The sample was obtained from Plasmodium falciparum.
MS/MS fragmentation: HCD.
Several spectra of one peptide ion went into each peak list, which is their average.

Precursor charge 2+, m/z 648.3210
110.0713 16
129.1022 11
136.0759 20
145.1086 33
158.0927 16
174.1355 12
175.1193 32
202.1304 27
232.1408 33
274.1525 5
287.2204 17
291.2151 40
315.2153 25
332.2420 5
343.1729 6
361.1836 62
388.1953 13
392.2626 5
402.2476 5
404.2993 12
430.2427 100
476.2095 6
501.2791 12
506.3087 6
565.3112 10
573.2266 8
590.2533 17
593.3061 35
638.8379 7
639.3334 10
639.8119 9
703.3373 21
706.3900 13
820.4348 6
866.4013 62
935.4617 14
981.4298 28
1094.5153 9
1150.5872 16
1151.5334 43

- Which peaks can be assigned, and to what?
  175.12 y(1), 232.14 y(2), 361.18 y(3), 476.21 y(4), 590.25 y(5), 703.34 y(6), 866.40 y(7), 981.43 y(8), 1094.52 y(9), 202.13 b(1), 315.22 b(2), 430.24 b(3), 593.31 b(4), 706.39 b(5), 820.43 b(6), 935.46 b(7), 158.09 y(1)-NH3, 343.17 y(3)-H2O, 573.23 y(5)-NH3, 174.14 a(1), 287.22 a(2), 402.25 a(3), 565.31 a(4), 639.81 precursor-NH3++, 136.08 imm Y, 145.11 whole tag

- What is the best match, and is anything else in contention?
  [iTRAQ4plex]-GIDYINDEGR
Conf.: confident, 99%

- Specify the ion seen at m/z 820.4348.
  That's b(6) at m/z 820.4348, in other words the first 6 residues (GIDYIN), charge 1+.

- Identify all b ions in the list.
  b1, b2, b3, b4, b5, b6 and b7.

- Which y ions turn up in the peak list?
  y1, y2, y3, y4, y5, y6, y7, y8 and y9.